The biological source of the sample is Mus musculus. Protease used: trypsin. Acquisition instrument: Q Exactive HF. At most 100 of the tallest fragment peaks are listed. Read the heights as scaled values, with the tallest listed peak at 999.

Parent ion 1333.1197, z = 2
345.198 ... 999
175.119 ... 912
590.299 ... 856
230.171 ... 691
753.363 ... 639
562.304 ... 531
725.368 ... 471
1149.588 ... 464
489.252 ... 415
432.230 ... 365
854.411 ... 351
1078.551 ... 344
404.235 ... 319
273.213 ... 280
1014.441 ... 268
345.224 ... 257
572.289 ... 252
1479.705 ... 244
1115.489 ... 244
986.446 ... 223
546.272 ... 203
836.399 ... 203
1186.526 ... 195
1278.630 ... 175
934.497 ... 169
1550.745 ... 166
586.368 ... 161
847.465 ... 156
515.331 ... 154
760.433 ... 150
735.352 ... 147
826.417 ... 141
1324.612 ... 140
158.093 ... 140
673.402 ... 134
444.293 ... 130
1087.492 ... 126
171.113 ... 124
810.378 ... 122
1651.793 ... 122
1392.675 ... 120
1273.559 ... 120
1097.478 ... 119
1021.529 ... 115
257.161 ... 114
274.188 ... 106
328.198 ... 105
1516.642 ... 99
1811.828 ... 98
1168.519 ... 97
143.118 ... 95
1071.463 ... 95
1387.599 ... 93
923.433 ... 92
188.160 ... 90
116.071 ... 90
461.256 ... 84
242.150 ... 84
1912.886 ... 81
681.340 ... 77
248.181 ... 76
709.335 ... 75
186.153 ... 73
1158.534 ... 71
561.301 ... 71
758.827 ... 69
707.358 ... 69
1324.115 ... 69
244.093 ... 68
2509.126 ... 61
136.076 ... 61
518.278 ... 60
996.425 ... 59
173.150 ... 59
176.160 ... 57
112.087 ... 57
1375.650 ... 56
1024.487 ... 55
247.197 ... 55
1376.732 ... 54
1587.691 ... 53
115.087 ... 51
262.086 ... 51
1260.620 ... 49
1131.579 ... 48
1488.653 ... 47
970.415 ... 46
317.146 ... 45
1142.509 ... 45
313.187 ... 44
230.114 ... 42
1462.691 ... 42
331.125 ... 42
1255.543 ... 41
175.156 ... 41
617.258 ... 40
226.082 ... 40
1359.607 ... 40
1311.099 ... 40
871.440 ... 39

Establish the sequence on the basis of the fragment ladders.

Precursor: m/z 1333.1197; charge: 2+; neutral mass: 2664.225 Da.

For the y series, read from the C-terminus and start from water plus a proton (19.018):
y1 175.119: +156.101 = R
y2 274.188: +99.069 = V
y3 345.224: +71.036 = A
y4 444.293: +99.069 = V
y5 515.331: +71.038 = A
y6 586.368: +71.037 = A
y7 673.402: +87.034 = S
y8 760.433: +87.031 = S
y9 847.465: +87.032 = S
y10 934.497: +87.032 = S
y11 1021.529: +87.032 = S
y12 1078.551: +57.022 = G
y13 1149.588: +71.037 = A
y14 1278.630: +129.042 = E
y15 1392.675: +114.045 = N
y16 1479.705: +87.030 = S
y17 1550.745: +71.040 = A
y18 1651.793: +101.048 = T
y19 1811.828: +160.035 = C(+57.02)
y20 1912.886: +101.058 = T
Going from the last y ion to the whole peptide (MH+): 752.35 = an unread stretch

b ions read from the N-terminal end; the starting point is a proton (1.007):
b1 345.198: +344.191 = D with the terminal +229.16
b2 432.230: +87.032 = S
b3 489.252: +57.022 = G
b4 590.299: +101.047 = T
b5 753.363: +163.064 = Y
b6 854.411: +101.048 = T
b7 1014.441: +160.030 = C(+57.02)
b8 1115.489: +101.048 = T
b9 1186.526: +71.037 = A
b10 1273.559: +87.033 = S
b11 1387.599: +114.040 = N
b12 1516.642: +129.043 = E
b13 1587.691: +71.049 = A

(tmt)-DSGTYTC(cam)TASNEAGSSSSSAAVAVR, calculated mass 2664.214 Da, is the peptide that was matched.

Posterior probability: 99%
Marked peaks:
b1: 345.198
y1: 175.119
b4: 590.299
whole tag: 230.171
b5: 753.363
a4: 562.304
a5: 725.368
y13: 1149.588
b3: 489.252
b2: 432.230
b6: 854.411
y12: 1078.551
a2: 404.235
b7: 1014.441
y3: 345.224
b4-H2O: 572.289
y16: 1479.705
b8: 1115.489
a7: 986.446
b6-H2O: 836.399
b9: 1186.526
y14: 1278.630
y10: 934.497
y17: 1550.745
y6: 586.368
y9: 847.465
y5: 515.331
y8: 760.433
b5-H2O: 735.352
a6: 826.417
prec-NH3 2+: 1324.612
y1-NH3: 158.093
y7: 673.402
y4: 444.293
a8: 1087.492
int(AV): 171.113
y18: 1651.793
y15: 1392.675
b10: 1273.559
b8-H2O: 1097.478
y11: 1021.529
y2-NH3: 257.161
y2: 274.188
y3-NH3: 328.198
b12: 1516.642
y19: 1811.828
b9-H2O: 1168.519
int(AV-CO): 143.118
b11: 1387.599
a3: 461.256
int(AAV): 242.150
y20: 1912.886
a9: 1158.534
prec-H2O 2+: 1324.115
int(NE): 244.093
imm. Y: 136.076
b7-H2O: 996.425
imm. R-NH3: 112.087
y15-NH3: 1375.650
b13: 1587.691
int(TC(cam)): 262.086
y14-H2O: 1260.620
y13-H2O: 1131.579
a12: 1488.653
int(SSAA): 317.146
int(AAVA): 313.187
int(SAA): 230.114
y16-NH3: 1462.691
int(SNE): 331.125
b10-H2O: 1255.543
int(NE-H2O): 226.082
a11: 1359.607